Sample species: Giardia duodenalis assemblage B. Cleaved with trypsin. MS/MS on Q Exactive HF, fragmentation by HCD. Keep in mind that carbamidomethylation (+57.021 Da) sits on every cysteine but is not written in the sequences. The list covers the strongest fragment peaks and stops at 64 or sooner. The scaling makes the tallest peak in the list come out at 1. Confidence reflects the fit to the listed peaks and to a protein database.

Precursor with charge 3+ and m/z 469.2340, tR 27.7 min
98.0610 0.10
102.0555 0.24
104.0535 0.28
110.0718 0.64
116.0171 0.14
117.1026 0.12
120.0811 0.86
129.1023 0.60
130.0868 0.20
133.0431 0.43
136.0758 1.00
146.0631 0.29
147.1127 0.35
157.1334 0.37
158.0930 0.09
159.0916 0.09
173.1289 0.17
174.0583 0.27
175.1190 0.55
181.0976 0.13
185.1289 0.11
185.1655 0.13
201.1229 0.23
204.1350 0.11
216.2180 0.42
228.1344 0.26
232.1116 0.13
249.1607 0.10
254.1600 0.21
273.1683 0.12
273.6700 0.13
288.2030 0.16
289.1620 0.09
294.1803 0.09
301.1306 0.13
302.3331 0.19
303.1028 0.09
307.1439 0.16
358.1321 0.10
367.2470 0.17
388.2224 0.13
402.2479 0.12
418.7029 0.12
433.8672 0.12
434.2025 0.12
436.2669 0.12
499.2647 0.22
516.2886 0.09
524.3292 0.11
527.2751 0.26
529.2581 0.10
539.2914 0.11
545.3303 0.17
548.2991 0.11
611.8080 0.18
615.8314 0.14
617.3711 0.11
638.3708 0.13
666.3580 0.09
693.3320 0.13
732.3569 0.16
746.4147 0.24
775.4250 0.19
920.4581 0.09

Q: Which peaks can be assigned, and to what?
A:
ion	m/z
y1+ +K	147.1127
y2+ +G	204.1350
y7+	732.3569
b2+ +RP	254.1600
b3+ +L	367.2470
b4+ +C	527.2751
y1-H2O+	129.1023
y1-NH3+	130.0868
y5-NH3+	529.2581
b3-H2O++	175.1190
Imm-E	102.0555
Imm-F	120.0811
Imm-C(cam)	133.0431

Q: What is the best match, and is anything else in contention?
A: RPLCFGEDNLGK
Confidence: secure, 99%

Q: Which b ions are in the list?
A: b2, b3 and b4.